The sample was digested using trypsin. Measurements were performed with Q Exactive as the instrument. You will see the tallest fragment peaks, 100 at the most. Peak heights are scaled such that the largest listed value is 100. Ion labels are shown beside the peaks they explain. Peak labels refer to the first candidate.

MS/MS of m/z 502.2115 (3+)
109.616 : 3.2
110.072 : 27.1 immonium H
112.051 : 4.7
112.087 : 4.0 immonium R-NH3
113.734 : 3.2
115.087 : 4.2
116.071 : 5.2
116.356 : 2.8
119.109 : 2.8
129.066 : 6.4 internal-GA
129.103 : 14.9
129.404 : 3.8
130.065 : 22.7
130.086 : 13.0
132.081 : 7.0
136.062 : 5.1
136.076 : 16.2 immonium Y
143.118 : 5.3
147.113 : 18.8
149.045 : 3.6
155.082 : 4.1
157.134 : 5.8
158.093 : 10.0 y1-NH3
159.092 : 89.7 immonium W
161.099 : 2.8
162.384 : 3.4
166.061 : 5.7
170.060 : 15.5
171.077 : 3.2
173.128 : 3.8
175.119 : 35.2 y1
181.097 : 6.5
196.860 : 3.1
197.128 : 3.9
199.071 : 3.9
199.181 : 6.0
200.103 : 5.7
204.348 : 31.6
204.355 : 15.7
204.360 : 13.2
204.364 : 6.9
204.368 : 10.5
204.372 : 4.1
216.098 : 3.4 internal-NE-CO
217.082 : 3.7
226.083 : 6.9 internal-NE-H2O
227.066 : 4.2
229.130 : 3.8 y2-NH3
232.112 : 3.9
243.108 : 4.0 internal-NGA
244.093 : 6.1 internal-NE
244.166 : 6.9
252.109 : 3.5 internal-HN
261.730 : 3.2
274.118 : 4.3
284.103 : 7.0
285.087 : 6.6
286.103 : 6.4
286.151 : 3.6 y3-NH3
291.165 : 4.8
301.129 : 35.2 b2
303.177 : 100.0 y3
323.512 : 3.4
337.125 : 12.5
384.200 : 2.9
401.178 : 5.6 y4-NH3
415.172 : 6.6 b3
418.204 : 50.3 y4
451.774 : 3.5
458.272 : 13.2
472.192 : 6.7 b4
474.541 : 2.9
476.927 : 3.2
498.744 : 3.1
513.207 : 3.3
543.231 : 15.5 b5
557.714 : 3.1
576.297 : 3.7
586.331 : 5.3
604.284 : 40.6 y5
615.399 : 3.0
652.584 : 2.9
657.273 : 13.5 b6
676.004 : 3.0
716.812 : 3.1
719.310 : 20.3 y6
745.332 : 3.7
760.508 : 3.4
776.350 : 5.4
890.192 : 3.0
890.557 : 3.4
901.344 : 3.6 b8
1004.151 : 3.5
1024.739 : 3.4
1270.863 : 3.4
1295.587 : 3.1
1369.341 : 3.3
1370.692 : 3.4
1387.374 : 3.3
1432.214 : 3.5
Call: YHNGANEDWDGAR (almost certain, 99%)
Elemental formula: C63H85N21O23; Error: -0.0 ppm; Share of listed intensity explained: 54%; Bond coverage: 10 of 12; Precursor neutral mass: 1503.613 Da; Order not fixed by the main ion series: Y1-H2, G11-A12